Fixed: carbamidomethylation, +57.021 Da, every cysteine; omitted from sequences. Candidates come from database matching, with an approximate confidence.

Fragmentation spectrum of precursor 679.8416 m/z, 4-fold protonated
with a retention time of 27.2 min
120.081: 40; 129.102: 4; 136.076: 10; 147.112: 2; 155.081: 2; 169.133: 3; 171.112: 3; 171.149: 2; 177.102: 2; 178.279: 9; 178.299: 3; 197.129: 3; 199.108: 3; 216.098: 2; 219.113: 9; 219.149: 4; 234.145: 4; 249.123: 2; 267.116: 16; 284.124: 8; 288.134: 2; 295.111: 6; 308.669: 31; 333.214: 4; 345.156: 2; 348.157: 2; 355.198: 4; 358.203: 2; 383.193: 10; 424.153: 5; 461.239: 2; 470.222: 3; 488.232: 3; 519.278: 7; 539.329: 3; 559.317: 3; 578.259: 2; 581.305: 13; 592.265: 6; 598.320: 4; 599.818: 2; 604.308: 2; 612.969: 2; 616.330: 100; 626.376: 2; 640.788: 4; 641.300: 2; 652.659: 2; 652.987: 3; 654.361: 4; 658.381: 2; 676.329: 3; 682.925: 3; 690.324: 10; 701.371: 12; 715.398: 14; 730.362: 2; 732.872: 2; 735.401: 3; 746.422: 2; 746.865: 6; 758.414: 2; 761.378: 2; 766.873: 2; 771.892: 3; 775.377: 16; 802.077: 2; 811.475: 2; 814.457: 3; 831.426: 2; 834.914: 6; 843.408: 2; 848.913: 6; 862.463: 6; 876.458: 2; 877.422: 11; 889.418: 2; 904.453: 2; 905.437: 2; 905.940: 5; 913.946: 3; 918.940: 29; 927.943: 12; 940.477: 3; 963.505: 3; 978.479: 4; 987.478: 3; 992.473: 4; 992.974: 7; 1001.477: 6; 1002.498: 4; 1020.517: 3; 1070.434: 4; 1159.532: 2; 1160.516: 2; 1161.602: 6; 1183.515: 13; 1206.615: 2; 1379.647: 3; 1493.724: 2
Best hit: YMELSDGHHIPVLGFGTFVPGEVSK
Confidence in the match: 99%
Mods: none
Theoretical neutral mass: 2715.3367 Da
Intensity explained: 70%
Backbone bonds with an ion: 17 of 24
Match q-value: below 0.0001
Protein match: Aldo-keto reductase family 1, member C-like (Akr1cl, Q3UXL1)
Species: Mus musculus
Neutral mass: 2715.337 Da
Fragment assignments: 147.112 [y(1)], 234.145 [y(2)], 333.214 [y(3)], 519.278 [y(5)], 616.330 [y(6)], 308.669 [y(6)++], 715.398 [y(7)], 358.203 [y(7)++], 862.463 [y(8)], 963.505 [y(9)], 295.111 [b(2)], 424.153 [b(3)], 1070.434 [b(9)], 1183.515 [b(10)], 592.265 [b(10)++], 640.788 [b(11)++], 1379.647 [b(12)], 690.324 [b(12)++], 746.865 [b(13)++], 775.377 [b(14)++], 848.913 [b(15)++], 877.422 [b(16)++], 927.943 [b(17)++], 1001.477 [b(18)++], 129.102 [y(1)-H2O], 598.320 [y(6)-H2O], 1206.615 [y(12)-H2O], 604.308 [y(12)-NH3++], 758.414 [y(15)-H2O++], 918.940 [b(17)-H2O++], 992.473 [b(18)-H2O++], 267.116 [a(2)], 155.081 [internal PG], 169.133 [internal PV-CO], 171.112 [internal LG], 197.129 [internal PV], 249.123 [internal TF], 284.124 [internal PGE], 383.193 [internal VPGE], 470.222 [internal PGEVS], 120.081 [Imm-F], 136.076 [Imm-Y], 992.974 [b(18)-H2O++ M+1]

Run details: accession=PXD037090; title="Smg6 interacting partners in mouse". The material is from Mus musculus. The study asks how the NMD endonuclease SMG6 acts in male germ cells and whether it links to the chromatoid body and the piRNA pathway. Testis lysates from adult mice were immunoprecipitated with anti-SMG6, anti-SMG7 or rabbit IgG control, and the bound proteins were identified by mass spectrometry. Sample details: material: chromatoid body from testis; genotype: Smg6 germ-cell conditional knockout (Ngn3-Cre); extract: DDX4 immunoprecipitation (chromatoid body isolation). The sample was digested using trypsin. Spectra were recorded on LTQ Orbitrap Elite using HCD fragmentation.